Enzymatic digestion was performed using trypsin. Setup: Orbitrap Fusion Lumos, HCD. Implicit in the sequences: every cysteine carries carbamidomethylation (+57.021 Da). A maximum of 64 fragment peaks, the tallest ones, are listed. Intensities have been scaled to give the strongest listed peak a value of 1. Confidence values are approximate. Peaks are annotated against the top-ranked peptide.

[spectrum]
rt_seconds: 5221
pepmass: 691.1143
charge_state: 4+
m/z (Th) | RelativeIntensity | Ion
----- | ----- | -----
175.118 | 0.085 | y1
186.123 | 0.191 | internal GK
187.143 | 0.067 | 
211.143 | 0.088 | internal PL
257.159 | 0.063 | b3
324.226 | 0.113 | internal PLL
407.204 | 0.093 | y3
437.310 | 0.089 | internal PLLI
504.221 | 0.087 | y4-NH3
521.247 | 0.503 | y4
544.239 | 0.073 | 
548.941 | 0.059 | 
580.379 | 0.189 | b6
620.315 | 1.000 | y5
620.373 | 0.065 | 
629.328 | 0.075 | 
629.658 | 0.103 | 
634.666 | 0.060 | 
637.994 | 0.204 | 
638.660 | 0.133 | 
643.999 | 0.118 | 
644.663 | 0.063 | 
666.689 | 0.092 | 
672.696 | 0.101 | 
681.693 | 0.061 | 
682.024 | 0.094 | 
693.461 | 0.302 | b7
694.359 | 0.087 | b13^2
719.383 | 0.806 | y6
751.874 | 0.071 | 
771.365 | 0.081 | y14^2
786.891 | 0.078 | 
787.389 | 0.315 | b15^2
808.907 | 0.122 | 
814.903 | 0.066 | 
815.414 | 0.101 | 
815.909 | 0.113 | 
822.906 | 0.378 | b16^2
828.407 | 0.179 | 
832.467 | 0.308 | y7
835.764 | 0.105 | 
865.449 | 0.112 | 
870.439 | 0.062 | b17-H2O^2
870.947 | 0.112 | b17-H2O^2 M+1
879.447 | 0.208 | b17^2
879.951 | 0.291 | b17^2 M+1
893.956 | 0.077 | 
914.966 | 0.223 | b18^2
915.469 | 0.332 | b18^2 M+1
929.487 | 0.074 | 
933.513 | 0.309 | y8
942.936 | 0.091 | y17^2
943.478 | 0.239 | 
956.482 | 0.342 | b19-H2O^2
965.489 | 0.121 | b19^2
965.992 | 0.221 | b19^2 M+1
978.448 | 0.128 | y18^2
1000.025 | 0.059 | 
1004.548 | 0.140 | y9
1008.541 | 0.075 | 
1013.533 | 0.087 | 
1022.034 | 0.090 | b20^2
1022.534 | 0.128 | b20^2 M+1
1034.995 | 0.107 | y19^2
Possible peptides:
- AGKPLLIIAEDVEGEALATLVVNTMR and a calcium ion in place of two protons (+37.947 Da), position not fixed by the fragments (0.90)
Measured neutral mass: 2760.428 Da